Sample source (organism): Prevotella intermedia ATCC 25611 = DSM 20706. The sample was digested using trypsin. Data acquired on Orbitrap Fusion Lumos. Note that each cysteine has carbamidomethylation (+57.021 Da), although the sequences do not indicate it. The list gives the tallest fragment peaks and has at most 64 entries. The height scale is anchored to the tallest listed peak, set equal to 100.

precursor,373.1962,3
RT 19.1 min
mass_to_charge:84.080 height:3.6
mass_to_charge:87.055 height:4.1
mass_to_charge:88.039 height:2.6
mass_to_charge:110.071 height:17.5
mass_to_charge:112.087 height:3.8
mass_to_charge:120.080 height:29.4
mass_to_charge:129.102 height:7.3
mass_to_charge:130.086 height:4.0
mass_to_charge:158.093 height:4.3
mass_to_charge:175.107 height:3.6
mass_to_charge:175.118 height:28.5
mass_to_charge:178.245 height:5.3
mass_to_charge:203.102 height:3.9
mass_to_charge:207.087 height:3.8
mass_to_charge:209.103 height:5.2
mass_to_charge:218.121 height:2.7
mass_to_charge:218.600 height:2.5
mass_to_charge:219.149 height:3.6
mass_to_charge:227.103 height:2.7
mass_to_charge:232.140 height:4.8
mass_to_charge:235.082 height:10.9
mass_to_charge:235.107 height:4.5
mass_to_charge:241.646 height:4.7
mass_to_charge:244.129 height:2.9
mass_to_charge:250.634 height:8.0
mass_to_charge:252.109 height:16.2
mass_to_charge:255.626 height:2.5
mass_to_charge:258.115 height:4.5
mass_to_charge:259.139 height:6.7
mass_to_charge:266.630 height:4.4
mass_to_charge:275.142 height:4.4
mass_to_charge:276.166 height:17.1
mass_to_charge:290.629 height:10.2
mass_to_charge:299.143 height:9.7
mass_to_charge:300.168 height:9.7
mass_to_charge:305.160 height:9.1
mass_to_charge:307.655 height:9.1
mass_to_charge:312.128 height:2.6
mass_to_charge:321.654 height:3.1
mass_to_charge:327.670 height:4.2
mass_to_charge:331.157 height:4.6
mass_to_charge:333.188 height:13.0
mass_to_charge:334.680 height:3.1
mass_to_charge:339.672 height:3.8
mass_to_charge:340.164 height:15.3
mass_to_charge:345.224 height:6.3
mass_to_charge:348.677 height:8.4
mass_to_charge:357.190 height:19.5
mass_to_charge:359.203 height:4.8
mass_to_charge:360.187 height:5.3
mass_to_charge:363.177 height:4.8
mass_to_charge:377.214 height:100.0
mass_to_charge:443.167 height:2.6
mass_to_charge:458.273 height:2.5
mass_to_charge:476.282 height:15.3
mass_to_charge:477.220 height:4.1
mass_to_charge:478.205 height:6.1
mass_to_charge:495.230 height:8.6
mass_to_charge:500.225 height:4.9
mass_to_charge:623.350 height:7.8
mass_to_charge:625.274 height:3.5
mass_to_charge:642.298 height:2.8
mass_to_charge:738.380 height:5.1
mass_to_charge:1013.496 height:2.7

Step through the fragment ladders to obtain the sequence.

The precursor sits at m/z 373.1962 with charge 3+, so the neutral mass is 1116.567 Da.

y-ion series, C-terminus onward, starting at 19.018 (water plus a proton):
y1 175.118: +156.100 = R
y2 276.166: +101.048 = T
y3 377.214: +101.048 = T
y4 476.282: +99.068 = V
y5 623.350: +147.068 = F
y6 738.380: +115.030 = D
Final y -> MH+: 379.19 = residues left unassigned

Series: b; read from: N-terminus; start: a proton (1.007):
b2 252.109: +251.102 = a gap that fits H + N (order open)
b4 495.230: +243.121 = a gap that fits D + K, or R + S (order open)
b5 642.298: +147.068 = F

b 252.109 plus y 738.380 differs from the neutral mass plus two protons by 128.09 = K

From these steps alone: [gap 251.102]KDFVTTR.

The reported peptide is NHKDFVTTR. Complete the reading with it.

NH accounts for the 251.102 gap (calc. 251.102).
Calculated mass 1116.568 Da; observed 1116.567 Da.

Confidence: near certain
Peaks accounted for: 377.214 -> y3, 120.080 -> imm(F), 175.118 -> y1, 110.071 -> imm(H), 276.166 -> y2, 252.109 -> b2, 476.282 -> y4, 235.082 -> b2-NH3, 495.230 -> b4, 623.350 -> y5, 259.139 -> y2-NH3, 478.205 -> b4-NH3, 360.187 -> y3-NH3, 738.380 -> y6, 359.203 -> y3-H2O, 363.177 -> b3-NH3, 158.093 -> y1-NH3, 477.220 -> b4-H2O, 87.055 -> a1, 203.102 -> int(TT), 112.087 -> imm(R-NH3), 84.080 -> imm(K-NH3), 175.107 -> int(TT-CO), 625.274 -> b5-NH3, 321.654 -> b5²⁺, 244.129 -> int(KD), 642.298 -> b5, 88.039 -> imm(D), 458.273 -> y4-H2O